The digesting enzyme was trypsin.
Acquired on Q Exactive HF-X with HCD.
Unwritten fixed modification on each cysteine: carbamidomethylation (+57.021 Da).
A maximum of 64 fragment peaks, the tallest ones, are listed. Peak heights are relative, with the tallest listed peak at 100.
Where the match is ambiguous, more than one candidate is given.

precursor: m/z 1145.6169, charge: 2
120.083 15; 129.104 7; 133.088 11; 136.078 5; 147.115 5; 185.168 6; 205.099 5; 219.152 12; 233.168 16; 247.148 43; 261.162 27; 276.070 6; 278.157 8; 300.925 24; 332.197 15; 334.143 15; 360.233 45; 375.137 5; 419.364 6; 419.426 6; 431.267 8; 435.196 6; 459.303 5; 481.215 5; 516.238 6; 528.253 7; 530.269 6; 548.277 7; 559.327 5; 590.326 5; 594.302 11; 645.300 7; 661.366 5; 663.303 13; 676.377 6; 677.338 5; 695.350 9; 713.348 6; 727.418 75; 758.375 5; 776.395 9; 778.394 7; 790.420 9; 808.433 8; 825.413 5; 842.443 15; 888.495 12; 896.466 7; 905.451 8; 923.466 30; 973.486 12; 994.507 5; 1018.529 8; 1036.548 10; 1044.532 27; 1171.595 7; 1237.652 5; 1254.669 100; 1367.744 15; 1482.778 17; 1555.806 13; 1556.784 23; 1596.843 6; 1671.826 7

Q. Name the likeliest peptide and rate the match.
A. FIFGETLDLPIAMDPAQVANK, 0.90

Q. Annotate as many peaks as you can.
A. 120.083 -> imm F; 129.104 -> y1-H2O; 147.115 -> y1; 205.099 -> internal FG; 233.168 -> a2; 261.162 -> b2; 332.197 -> y3; 334.143 -> internal FGE; 431.267 -> y4; 435.196 -> internal FGET; 528.253 -> internal PIAMD; 559.327 -> y5; 594.302 -> b5; 677.338 -> b6-H2O; 695.350 -> b6; 727.418 -> y7; 790.420 -> b7-H2O; 808.433 -> b7; 825.413 -> y8-NH3; 842.443 -> y8; 905.451 -> b8-H2O; 923.466 -> b8; 973.486 -> y9; 1018.529 -> b9-H2O; 1036.548 -> b9; 1044.532 -> y10; 1237.652 -> y12-NH3; 1254.669 -> y12; 1367.744 -> y13; 1482.778 -> y14
Probable second peptide in the scan: VFLVCDPGMVQFGYADLVMK [z=2] - 247.148 -> b2; 278.157 -> y2; 360.233 -> b3; 459.303 -> b4; 676.377 -> y6; 896.466 -> y8; 1171.595 -> y10